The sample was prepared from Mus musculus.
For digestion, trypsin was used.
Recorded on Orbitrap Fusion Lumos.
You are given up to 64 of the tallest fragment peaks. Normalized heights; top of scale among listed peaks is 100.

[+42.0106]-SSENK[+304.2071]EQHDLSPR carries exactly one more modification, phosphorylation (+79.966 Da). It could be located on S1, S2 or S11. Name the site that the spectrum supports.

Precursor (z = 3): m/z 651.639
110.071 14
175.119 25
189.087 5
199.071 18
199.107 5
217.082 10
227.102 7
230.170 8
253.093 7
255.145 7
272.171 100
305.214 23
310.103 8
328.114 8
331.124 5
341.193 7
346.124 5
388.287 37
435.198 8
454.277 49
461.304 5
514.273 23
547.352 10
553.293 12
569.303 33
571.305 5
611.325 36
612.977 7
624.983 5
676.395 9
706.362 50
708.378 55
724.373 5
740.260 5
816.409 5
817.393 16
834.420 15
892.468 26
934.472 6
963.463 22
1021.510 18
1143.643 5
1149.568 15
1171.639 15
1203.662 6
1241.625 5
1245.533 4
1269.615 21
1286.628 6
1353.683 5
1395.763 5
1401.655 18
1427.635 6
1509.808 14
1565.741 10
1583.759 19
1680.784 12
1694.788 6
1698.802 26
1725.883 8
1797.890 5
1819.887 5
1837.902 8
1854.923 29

The ion evidence from b5 at 892.468, b6 at 1021.510 and b9 at 1401.655 matches a modified S11 and not a modification on S2. The site that agrees with b5 at 892.468, b6 at 1021.510 and b9 at 1401.655 is S11 and not S1. The site is S11: [+42.0106]-SSENK[+304.2071]EQHDLS[+79.9663]PR.

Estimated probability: 99%
Explained peaks: 110.071: imm H, 175.119: y1, 189.087: a2, 199.071: b2-H2O, 217.082: b2, 253.093: HD internal, 255.145: y2-NH3, 272.171: y2, 305.214: intact tag, 328.114: b3-H2O, 331.124: SEN internal, 341.193: y3-H3PO4, 346.124: b3, 454.277: y4-H3PO4, 547.352: NK[+304.2071] internal, 569.303: y5-H3PO4, 676.395: ENK[+304.2071] internal, 706.362: y6-H3PO4, 834.420: y7-H3PO4, 892.468: b5, 963.463: y8-H3PO4, 1021.510: b6, 1149.568: b7, 1286.628: b8, 1395.763: y9-H3PO4, 1401.655: b9, 1509.808: y10-H3PO4, 1583.759: b11-H3PO4, 1725.883: y12-H3PO4